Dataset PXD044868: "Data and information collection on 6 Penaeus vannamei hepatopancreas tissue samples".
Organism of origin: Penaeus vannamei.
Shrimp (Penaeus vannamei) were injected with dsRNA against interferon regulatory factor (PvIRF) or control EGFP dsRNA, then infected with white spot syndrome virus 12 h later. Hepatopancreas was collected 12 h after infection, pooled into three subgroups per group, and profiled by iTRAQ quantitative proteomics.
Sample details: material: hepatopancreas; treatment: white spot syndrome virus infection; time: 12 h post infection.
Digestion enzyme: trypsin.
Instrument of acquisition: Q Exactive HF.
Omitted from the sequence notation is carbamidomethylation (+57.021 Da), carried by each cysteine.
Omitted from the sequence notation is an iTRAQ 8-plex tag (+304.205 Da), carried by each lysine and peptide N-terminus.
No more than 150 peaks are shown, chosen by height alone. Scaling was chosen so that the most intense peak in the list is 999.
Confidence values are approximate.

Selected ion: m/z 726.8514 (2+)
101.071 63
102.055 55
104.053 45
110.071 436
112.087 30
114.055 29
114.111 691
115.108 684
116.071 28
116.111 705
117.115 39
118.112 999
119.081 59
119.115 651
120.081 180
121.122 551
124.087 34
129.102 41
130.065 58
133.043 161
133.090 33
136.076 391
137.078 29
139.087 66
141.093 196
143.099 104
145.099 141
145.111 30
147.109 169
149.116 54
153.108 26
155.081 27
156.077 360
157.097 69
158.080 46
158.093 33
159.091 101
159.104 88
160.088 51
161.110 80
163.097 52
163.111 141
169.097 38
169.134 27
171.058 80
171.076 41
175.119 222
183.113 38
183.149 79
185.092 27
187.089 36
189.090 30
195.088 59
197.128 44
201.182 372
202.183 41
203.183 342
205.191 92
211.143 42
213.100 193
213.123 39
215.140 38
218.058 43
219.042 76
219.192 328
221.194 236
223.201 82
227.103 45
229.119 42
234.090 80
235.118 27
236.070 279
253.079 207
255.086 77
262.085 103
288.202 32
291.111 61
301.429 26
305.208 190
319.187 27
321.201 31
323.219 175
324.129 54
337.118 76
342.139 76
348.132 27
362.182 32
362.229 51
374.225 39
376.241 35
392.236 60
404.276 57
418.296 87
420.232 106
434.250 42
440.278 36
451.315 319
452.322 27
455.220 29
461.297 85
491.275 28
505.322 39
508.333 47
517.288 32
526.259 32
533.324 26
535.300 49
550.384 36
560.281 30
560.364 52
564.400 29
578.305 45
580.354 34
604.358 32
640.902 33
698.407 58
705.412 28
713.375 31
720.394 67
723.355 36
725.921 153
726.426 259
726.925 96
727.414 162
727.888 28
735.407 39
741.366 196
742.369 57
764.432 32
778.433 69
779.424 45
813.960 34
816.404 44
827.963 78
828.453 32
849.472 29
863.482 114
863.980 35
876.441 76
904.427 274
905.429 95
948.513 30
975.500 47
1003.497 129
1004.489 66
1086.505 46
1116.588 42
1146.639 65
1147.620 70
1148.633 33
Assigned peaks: 118.11 = tag reporter | 116.11 = tag reporter | 114.11 = tag reporter | 115.11 = tag reporter | 119.12 = tag reporter | 121.12 = tag reporter | 136.08 = immonium Y | 236.07 = y2 | 904.43 = b5 | 741.37 = b4 | 305.21 = tag ion | 133.04 = immonium C(cam) | 1003.50 = b6 | 420.23 = b1 | 905.43 = b5 iso1 | 876.44 = a5 | 337.12 = y3 | 392.24 = a1 | 742.37 = b4 iso1 | 975.50 = a6 | 578.31 = b3 | 218.06 = y2-H2O | 1116.59 = b7 | 117.12 = tag reporter | 723.36 = b4-H2O | 713.38 = a4 | 137.08 = immonium Y iso1
Candidates:
1) DGTYYVLTCG (probable)
Modified residues: only the fixed ones
Molecular formula: C57[13C]7H97N14[15N]O21S
Intensity explained: 41%
Bonds covered: 7 of 9
Organism: Penaeus vannamei
Measured neutral mass: 1451.688 Da
Specificity: one end was not made by the enzyme
Order taken from the database: G2-T3, C9-G10